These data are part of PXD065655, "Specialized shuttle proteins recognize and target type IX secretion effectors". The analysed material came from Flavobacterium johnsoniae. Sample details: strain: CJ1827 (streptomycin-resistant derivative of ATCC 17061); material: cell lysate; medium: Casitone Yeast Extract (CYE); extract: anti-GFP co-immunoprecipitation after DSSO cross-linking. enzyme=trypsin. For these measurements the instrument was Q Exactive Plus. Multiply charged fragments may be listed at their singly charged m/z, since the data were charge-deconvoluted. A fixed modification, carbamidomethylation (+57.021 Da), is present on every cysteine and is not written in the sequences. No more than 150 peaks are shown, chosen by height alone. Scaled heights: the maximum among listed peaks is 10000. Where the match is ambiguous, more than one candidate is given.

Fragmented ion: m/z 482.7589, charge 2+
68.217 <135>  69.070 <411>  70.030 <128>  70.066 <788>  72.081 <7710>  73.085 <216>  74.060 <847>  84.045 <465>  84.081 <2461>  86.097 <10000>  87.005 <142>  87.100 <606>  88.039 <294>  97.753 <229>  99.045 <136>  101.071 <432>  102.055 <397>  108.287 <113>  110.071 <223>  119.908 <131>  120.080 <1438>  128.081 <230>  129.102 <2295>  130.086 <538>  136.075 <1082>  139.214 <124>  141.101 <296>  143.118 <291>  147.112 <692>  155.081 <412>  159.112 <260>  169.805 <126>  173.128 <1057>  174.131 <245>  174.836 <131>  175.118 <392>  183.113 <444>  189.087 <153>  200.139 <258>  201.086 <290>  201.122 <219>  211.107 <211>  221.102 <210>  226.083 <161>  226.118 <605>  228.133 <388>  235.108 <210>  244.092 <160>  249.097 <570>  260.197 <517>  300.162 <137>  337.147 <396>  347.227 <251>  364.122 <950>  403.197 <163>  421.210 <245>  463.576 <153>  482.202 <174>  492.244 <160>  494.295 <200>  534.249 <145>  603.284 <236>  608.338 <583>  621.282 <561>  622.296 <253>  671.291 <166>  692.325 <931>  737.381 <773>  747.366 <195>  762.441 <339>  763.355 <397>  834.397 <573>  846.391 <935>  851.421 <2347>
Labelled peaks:
84.045,immonium E-H2O
84.081,immonium K-NH3
86.097,immonium L/I
87.100,immonium L/I isotope
102.055,immonium E
120.080,immonium F
129.102,y1-H2O
130.086,y1-NH3
147.112,y1
200.139,a2
211.107,b2-NH3
228.133,b2
260.197,y2
347.227,y3
494.295,y4
608.338,y5
737.381,y6
834.397,y7-NH3
851.421,y7
Proposed peptide: INENFSLK 0.99
Modifications: none
Theoretical neutral mass: 963.5025 Da
Order not fixed by the main ion series: none